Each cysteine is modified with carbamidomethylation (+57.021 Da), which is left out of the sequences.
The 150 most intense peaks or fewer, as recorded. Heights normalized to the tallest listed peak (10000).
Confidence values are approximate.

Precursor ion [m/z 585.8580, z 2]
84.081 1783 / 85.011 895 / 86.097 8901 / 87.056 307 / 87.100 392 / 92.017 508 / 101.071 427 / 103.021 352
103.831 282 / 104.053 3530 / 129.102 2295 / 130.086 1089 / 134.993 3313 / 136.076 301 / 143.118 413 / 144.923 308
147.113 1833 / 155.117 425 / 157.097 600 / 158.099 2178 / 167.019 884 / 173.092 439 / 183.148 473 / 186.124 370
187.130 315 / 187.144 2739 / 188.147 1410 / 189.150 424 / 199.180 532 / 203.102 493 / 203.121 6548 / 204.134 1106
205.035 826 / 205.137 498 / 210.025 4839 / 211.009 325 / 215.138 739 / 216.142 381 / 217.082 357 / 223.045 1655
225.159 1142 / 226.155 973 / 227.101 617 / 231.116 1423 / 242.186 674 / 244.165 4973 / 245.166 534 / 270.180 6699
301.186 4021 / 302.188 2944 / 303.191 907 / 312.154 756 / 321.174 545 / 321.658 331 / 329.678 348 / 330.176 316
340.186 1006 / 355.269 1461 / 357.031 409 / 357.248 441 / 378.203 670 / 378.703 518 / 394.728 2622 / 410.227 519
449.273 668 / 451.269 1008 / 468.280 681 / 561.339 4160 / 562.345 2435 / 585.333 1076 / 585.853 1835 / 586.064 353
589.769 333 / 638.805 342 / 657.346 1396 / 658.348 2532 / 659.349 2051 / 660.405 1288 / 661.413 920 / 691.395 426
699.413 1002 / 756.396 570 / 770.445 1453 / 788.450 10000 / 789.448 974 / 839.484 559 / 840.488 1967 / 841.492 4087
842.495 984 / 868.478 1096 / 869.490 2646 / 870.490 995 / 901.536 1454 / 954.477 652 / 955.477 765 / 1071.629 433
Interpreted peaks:
* 84.081 = imm(K-NH3)
* 86.097 = imm(L/I)
* 87.100 = imm(L/I) iso1
* 129.102 = a2
* 130.086 = y1-NH3
* 147.113 = y1
* 157.097 = b2
* 242.186 = a3
* 270.180 = b3
* 321.174 = y3
* 340.186 = int LPE
* 394.728 = y7 2+
* 449.273 = y4
* 451.269 = y8 2+
* 468.280 = int PELK
* 585.853 = parent 2+
* 691.395 = y6
* 770.445 = y7-H2O
* 788.450 = y7
* 789.448 = y7 iso1
* 901.536 = y8
* 1071.629 = y10
Best match: VGLLPELKSSK (prob. 0.99)
Modifications: none | Formula: C53H95N13O16 | Error: -0.4 ppm | Intensity explained: 33% | Backbone bonds with an ion: 8 of 10 | Neutral mass: 1169.701 Da | Stretches of unproven order: E6-L7

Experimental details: The study's record names Leishmania tarentolae and Trypanosoma cruzi cruzi. The proteins were cleaved with trypsin. Mass spectrometer used: Q Exactive.